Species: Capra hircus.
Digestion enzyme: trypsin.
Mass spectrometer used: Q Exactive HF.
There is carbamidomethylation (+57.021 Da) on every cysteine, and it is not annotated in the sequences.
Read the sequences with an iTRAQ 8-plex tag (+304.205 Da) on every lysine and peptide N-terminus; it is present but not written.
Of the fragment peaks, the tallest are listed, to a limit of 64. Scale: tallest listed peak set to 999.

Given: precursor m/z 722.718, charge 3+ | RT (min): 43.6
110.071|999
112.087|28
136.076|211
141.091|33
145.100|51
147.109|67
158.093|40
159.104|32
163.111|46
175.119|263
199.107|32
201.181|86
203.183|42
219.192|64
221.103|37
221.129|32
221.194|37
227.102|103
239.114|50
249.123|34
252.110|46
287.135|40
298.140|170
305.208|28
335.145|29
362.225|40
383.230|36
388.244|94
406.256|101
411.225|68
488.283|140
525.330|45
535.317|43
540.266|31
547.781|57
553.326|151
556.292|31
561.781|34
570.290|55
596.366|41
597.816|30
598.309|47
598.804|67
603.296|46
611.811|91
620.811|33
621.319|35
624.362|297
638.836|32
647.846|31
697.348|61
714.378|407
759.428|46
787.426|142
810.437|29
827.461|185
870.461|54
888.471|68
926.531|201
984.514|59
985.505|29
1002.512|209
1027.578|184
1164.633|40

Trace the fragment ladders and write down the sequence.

The precursor is at m/z 722.718, its charge is 3+, and its neutral mass is 2165.132 Da.

y series | from C-terminus | start H2O + H+ (19.018):
y1 175.119: +156.101 = R
y(n) 488.283: +313.164 = a gap that this step does not resolve
y(n) 714.378: +226.095 = perhaps E + P (order unknown)
y(n) 827.461: +113.083 = L/I
y(n) 926.531: +99.070 = V
y(n) 1027.578: +101.047 = T
y(n) 1164.633: +137.055 = H
Beyond the last y ion, up to the whole peptide (MH+): 1001.51 = a gap that this step does not resolve

We read the b series from the N-terminus, starting from a proton (1.007):
b1 406.256: +405.249 = T with the terminal +304.21
b2 553.326: +147.070 = F
b3 624.362: +71.036 = A
b4 787.426: +163.064 = Y
b5 888.471: +101.045 = T
b6 1002.512: +114.041 = N

Putting the steps together: TFAYTNHTVL<226.095><313.164>R. This is not a full sequence. L = Leu or Ile.

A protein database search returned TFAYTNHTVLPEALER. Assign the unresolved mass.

226.095 = PE (calculated 226.095)
313.164 = ALE (calculated 313.164)
Its calculated mass is 2165.142 Da, and the precursor gives 2165.132.

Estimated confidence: 99%
Fragment ions:
110.071	Imm-H
112.087	Imm-R-NH3
136.076	Imm-Y
158.093	y1-NH3
175.119	y1
199.107	internal PE-CO
221.103	internal HT-H2O
227.102	internal PE
239.114	internal HT
252.110	internal NH
287.135	y2-NH3
298.140	internal PEA
406.256	b1
411.225	internal LPEA
488.283	y4
525.330	a2
535.317	b2-H2O
540.266	internal PEALE
553.326	b2
561.781	b7-NH3^2
570.290	b7^2
596.366	a3
611.811	b8-H2O^2
620.811	b8^2
621.319	b8^2 13C
624.362	b3
697.348	y6-NH3
714.378	y6
759.428	a4
787.426	b4
810.437	y7-NH3
827.461	y7
870.461	b5-H2O
888.471	b5
926.531	y8
984.514	b6-H2O
985.505	b6-NH3
1002.512	b6
1027.578	y9
1164.633	y10